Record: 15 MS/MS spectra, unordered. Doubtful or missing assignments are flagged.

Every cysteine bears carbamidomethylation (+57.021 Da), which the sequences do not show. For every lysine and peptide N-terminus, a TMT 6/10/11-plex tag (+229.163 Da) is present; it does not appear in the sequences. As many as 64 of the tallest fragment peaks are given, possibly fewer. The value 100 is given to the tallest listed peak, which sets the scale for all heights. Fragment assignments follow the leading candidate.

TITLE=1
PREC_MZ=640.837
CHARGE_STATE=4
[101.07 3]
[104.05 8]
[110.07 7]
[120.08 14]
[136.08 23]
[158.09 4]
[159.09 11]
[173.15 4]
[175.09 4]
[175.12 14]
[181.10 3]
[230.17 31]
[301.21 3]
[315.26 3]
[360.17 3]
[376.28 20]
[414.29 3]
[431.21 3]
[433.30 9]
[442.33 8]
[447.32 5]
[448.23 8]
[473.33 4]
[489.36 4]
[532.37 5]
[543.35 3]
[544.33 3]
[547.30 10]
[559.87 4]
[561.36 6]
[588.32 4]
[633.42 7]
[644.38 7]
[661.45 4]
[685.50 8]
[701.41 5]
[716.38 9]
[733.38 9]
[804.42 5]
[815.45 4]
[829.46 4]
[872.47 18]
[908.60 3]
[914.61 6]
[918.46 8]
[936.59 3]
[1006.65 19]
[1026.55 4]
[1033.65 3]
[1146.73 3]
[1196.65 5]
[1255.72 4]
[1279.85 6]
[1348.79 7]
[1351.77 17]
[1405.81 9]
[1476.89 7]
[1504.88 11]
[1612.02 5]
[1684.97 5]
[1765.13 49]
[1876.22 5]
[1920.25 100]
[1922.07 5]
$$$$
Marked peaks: no ion series assigned
Candidate: unassigned

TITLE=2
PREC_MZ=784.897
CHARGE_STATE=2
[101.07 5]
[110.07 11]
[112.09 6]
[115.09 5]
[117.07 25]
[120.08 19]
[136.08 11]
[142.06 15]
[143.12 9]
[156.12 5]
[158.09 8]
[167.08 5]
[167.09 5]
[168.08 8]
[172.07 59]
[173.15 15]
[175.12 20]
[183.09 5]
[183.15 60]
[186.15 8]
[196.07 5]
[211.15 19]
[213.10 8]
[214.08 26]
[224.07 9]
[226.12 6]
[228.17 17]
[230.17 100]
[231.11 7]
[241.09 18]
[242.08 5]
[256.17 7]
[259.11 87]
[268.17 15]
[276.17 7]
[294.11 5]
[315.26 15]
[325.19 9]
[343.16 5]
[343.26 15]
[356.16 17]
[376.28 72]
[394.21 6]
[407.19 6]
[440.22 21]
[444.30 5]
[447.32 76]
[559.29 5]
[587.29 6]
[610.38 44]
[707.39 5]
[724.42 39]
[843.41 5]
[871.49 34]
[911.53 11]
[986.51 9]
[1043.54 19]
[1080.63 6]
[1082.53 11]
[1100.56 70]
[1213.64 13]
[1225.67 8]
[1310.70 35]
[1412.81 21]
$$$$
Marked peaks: no ion series assigned
Candidate: no peptide assigned

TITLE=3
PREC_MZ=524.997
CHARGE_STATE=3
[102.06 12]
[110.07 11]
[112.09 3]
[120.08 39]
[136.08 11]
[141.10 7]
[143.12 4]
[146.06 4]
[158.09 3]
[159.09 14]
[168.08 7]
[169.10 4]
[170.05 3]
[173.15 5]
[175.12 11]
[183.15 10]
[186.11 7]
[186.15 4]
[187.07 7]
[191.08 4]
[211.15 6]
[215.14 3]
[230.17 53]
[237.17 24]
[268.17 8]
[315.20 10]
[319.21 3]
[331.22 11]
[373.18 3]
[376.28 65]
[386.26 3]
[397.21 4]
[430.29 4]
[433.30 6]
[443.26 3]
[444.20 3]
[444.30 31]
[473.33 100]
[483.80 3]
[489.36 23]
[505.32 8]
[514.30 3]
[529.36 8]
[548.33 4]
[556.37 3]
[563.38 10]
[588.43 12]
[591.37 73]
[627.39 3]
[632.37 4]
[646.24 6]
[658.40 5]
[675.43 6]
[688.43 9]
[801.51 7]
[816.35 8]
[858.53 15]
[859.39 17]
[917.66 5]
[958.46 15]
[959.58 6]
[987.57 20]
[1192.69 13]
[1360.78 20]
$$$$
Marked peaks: 376.28 = y1 +K | 473.33 = y2 +P | 237.17 = y2++ | 331.22 = b1 +T | 444.30 = b2 +L | 591.37 = b3 +F | 688.43 = b4 +P | 801.51 = b5 +L | 858.53 = b6 +G | 987.57 = b7 +E | 563.38 = a3 | 959.58 = a7 | 183.15 = internal PL-CO | 187.07 = internal GE | 211.15 = internal PL | 268.17 = internal PLG | 397.21 = internal PLGE | 102.06 = imm E | 120.08 = imm F | 230.17 = intact tag
Candidate: TLFPLGEIPK
Confidence in the match: firm, 98%
Explained intensity: 62% | Organism: Cupriavidus necator

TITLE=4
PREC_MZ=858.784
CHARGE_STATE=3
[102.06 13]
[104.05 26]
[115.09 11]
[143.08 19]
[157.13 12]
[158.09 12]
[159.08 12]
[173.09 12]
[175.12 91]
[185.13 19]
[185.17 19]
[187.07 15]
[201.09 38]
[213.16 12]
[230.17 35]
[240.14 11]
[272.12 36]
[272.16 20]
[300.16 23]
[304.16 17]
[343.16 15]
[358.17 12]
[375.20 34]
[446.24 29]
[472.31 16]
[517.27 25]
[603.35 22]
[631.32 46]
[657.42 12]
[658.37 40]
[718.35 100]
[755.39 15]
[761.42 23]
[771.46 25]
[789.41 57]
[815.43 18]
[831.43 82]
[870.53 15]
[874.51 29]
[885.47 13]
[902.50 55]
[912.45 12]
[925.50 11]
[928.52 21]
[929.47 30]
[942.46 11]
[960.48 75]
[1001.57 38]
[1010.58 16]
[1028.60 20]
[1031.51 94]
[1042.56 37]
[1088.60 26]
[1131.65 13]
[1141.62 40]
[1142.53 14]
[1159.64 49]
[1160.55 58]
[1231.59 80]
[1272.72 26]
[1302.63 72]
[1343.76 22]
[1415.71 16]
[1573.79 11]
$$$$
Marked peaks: no ion series assigned
Candidate: no confident match

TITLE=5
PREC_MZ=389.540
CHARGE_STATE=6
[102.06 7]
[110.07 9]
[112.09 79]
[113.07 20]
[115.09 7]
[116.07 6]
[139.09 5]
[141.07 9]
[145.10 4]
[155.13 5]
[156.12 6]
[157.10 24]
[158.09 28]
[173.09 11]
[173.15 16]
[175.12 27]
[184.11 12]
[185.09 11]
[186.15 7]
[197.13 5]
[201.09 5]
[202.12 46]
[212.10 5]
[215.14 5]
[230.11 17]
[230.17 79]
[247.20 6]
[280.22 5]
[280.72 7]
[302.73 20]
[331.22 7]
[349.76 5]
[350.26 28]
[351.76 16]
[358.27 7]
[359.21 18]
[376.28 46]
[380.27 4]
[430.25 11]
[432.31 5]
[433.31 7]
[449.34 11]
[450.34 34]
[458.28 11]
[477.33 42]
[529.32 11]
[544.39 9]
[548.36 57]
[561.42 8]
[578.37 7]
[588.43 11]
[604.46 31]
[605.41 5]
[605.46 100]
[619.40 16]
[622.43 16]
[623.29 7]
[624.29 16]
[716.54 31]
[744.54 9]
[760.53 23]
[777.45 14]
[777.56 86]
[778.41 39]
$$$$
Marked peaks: no ion series assigned
Candidate: unassigned

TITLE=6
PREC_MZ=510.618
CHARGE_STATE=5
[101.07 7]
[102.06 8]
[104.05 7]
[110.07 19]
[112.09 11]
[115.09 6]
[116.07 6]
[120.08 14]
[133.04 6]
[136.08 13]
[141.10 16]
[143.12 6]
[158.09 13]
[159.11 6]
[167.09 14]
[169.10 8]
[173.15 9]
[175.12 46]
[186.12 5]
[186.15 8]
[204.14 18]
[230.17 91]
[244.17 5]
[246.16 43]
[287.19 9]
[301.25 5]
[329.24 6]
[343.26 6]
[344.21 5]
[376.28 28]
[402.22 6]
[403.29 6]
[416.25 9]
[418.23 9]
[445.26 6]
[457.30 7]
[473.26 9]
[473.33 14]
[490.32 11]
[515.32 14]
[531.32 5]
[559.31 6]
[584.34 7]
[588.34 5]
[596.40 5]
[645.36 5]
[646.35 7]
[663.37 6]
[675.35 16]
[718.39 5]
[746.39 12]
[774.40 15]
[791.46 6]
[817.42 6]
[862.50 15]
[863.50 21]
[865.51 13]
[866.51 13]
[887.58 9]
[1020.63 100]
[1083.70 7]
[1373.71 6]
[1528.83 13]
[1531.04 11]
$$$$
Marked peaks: no ion series assigned
Candidate: no peptide assigned

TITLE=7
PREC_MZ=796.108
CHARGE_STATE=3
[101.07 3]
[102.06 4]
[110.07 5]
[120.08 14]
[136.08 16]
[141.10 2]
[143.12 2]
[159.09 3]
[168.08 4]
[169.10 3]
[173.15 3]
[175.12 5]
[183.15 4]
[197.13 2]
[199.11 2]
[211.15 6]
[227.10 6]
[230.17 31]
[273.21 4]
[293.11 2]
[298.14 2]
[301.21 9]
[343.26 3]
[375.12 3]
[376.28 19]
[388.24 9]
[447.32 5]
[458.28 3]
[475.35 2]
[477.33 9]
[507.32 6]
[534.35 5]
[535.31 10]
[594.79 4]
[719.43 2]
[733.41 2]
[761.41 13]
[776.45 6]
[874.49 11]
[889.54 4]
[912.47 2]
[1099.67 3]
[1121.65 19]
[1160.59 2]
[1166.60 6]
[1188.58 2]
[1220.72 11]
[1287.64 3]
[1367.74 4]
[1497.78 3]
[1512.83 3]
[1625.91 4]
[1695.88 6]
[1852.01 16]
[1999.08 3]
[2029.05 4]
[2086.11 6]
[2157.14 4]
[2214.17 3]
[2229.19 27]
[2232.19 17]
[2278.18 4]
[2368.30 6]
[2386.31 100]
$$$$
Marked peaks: no ion series assigned
Candidate: no confident match

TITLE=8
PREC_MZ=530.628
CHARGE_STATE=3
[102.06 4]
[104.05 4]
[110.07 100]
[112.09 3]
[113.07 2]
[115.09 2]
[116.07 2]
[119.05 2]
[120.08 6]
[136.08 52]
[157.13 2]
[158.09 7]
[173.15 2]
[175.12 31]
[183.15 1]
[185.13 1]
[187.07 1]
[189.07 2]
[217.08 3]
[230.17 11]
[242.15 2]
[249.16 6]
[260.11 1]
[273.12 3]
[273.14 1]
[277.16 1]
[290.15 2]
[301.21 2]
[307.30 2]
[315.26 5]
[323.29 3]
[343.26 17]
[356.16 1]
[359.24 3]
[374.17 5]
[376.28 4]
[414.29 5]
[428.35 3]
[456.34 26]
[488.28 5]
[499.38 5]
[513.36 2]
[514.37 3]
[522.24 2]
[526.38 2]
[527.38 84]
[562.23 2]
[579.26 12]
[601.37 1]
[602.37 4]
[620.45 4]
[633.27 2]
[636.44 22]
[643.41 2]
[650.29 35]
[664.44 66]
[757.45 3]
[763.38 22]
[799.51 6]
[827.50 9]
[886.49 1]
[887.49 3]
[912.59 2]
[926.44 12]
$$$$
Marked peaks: 175.12 = y1 +R | 290.15 = y2 +D | 522.24 = y4 +MT | 579.26 = y5 +G | 650.29 = y6 +A | 763.38 = y7 +I | 926.44 = y8 +Y | 343.26 = b1 +L | 456.34 = b2 +I | 527.38 = b3 +A | 664.44 = b4 +H | 827.50 = b5 +Y | 158.09 = y1-NH3 | 273.12 = y2-NH3 | 374.17 = y3-NH3 | 562.23 = y5-NH3 | 633.27 = y6-NH3 | 315.26 = a1 | 428.35 = a2 | 499.38 = a3 | 636.44 = a4 | 799.51 = a5 | 157.13 = internal IA-CO | 185.13 = internal IA | 189.07 = internal GM | 217.08 = internal TD | 242.15 = internal IAG | 249.16 = internal YI-CO | 260.11 = internal AGM | 277.16 = internal YI | 104.05 = imm M | 110.07 = imm H | 112.09 = imm R-NH3 | 136.08 = imm Y | 230.17 = intact tag
Candidate: LIAHYIAGMTDR
Confidence in the match: firm, 99%
Explained intensity: 88% | Organism: Cupriavidus necator

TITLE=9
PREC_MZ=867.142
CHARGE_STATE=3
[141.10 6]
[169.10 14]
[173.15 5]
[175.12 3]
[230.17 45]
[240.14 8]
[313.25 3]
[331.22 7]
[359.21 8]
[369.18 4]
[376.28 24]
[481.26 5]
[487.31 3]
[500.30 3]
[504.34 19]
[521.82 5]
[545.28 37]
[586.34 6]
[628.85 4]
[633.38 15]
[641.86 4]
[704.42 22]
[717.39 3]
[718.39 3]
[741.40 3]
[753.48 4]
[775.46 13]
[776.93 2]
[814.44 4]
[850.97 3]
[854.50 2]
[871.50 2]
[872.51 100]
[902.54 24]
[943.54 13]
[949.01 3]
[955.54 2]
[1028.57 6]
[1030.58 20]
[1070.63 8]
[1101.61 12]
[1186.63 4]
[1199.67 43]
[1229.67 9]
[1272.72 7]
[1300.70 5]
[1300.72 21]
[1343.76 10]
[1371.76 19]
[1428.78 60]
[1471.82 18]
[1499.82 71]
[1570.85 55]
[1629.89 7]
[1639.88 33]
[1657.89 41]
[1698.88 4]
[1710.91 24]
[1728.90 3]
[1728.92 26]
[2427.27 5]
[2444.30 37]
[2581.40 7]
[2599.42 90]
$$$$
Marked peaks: no ion series assigned
Candidate: not identified

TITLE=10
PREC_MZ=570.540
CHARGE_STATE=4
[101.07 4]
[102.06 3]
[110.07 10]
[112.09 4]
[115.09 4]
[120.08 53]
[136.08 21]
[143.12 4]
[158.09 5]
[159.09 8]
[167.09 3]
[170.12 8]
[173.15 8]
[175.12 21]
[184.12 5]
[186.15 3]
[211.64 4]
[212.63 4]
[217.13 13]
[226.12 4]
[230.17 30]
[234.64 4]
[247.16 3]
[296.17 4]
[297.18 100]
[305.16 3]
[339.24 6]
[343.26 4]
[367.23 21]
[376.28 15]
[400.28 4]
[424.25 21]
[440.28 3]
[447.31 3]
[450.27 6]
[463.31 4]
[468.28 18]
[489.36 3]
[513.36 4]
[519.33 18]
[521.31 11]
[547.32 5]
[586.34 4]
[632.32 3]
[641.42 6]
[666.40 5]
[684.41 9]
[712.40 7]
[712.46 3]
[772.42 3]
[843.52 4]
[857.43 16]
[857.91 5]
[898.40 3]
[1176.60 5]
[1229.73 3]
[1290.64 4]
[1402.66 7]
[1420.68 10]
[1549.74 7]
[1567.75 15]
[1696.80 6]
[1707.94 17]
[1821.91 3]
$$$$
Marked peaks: no ion series assigned
Candidate: no peptide assigned

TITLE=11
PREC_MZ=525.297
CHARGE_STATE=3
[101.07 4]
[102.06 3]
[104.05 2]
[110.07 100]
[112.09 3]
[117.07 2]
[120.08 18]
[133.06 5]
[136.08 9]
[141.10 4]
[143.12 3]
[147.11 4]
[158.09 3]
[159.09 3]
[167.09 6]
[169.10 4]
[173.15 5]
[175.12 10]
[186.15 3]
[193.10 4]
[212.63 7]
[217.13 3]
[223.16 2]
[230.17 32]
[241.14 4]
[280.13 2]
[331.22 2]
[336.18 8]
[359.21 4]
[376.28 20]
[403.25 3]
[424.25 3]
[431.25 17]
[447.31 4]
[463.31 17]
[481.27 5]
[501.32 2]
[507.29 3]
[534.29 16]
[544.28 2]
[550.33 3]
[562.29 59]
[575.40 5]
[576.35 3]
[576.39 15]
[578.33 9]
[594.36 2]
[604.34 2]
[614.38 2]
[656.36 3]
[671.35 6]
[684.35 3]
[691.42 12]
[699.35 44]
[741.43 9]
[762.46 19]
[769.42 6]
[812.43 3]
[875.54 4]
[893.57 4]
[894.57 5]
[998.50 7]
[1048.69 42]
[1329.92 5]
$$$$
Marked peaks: 376.28 = y1 +K | 463.31 = y2 +S | 576.39 = y3 +L | 691.42 = y4 +D | 762.46 = y5 +A | 875.54 = y6 +I | 431.25 = b3 +GGS | 562.29 = b4 +M | 699.35 = b5 +H | 812.43 = b6 +I | 998.50 = b8 +AD | 223.16 = y2-H2O++ | 544.28 = b4-H2O | 403.25 = a3 | 534.29 = a4 | 671.35 = a5 | 104.05 = imm M | 110.07 = imm H | 230.17 = intact tag
Candidate: GGSMHIADLSK
Confidence in the match: firm, 99%
Explained intensity: 61% | Organism: Cupriavidus necator

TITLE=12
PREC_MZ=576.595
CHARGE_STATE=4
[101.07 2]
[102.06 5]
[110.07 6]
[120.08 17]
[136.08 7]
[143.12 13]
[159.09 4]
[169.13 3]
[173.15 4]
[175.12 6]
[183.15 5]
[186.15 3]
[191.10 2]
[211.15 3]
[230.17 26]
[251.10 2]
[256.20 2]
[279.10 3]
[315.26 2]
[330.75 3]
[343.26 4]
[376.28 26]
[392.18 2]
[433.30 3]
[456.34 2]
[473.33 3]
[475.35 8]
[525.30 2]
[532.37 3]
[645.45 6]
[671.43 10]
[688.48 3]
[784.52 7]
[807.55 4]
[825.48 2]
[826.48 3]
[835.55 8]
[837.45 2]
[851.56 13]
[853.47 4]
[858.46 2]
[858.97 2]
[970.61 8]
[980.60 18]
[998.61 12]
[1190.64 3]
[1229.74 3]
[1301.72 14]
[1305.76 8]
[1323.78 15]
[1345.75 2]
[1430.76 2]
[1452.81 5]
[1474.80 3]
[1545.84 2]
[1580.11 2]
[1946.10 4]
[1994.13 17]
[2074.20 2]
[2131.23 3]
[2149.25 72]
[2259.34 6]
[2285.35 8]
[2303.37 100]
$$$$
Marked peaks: no ion series assigned
Candidate: not identified

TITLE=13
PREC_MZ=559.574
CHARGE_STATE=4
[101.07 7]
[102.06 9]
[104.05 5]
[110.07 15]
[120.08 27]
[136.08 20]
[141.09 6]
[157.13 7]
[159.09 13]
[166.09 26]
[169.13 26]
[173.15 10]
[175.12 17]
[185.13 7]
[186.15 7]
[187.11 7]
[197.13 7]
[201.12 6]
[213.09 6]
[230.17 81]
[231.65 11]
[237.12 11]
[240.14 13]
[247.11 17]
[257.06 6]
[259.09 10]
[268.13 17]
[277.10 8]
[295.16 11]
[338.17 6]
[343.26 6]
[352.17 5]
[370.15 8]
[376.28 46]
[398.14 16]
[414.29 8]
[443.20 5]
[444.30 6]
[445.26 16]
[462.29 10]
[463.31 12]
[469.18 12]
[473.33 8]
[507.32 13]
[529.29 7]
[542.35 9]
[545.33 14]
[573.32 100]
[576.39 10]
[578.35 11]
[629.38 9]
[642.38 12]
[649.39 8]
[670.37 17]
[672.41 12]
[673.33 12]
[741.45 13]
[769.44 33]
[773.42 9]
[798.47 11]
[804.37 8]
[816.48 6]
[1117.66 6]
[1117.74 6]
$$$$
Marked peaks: no ion series assigned
Candidate: unidentified

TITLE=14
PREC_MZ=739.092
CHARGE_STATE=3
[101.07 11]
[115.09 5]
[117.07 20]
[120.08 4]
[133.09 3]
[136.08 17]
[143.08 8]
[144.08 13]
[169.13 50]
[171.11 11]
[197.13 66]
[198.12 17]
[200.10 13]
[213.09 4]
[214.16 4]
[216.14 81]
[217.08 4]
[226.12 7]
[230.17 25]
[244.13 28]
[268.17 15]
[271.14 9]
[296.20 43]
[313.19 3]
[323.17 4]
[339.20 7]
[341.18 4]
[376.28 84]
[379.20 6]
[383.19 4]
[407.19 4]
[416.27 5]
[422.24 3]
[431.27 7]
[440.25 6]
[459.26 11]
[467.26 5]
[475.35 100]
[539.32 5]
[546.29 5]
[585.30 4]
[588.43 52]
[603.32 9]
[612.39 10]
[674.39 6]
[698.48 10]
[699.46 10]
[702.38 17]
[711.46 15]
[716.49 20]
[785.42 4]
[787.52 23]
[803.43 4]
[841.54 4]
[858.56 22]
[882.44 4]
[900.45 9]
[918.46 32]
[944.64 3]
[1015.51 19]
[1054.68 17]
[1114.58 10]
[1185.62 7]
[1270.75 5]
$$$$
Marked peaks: no ion series assigned
Candidate: unidentified

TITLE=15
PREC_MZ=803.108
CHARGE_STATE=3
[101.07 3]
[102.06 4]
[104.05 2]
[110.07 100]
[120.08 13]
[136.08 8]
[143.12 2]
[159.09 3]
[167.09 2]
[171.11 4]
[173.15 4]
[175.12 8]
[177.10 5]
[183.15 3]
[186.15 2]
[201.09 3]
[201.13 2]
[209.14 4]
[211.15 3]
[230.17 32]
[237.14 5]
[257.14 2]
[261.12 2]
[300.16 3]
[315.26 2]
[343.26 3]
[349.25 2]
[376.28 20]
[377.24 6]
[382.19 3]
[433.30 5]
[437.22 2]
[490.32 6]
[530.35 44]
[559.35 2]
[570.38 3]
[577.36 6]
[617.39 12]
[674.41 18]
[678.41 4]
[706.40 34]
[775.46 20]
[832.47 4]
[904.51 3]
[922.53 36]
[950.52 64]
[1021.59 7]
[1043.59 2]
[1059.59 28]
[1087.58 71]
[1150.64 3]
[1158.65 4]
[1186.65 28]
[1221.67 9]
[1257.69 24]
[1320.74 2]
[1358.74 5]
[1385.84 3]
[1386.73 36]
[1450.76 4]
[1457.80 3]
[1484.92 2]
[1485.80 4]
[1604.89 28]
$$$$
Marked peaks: no ion series assigned
Candidate: unidentified

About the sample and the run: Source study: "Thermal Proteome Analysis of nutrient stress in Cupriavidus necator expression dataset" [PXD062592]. Organism: Cupriavidus necator H16. Protease: trypsin. MS used: Q Exactive. Note that fragments of known charge are reported as if singly charged.